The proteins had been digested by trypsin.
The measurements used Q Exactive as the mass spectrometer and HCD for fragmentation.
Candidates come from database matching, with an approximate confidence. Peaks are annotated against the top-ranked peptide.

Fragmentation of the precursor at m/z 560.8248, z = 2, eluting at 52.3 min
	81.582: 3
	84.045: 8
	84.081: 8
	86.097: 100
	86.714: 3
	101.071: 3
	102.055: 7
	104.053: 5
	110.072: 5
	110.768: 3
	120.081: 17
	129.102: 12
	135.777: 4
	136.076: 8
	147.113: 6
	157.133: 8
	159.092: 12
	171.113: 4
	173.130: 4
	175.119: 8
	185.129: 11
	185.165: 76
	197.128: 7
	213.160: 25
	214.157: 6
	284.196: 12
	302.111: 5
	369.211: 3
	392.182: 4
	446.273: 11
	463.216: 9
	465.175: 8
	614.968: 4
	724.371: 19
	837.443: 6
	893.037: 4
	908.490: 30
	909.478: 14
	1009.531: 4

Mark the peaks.
y1 147.113, y3 446.273, y5 724.371, y6 837.443, y7 908.490, b2 213.160, b3 284.196, y1-H2O 129.102, a2 185.165, internal AI-CO 157.133, internal VA 171.113, internal AI 185.129, internal DW 302.111, internal IYD 392.182, internal AIYD 463.216, internal YDW 465.175, immonium K-NH3 84.081, immonium L/I 86.097, immonium Y 136.076, immonium W 159.092

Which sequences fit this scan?
LVAIYDWLK
Conf.: 98%
Alternative assignments: n/a

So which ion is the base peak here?
The ion immonium L/I gives the peak at m/z 86.097; it corresponds to the immonium ion of leucine or isoleucine.

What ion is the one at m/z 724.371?
m/z 724.371, ion y5, the last 5 residues (YDWLK), charge 1+.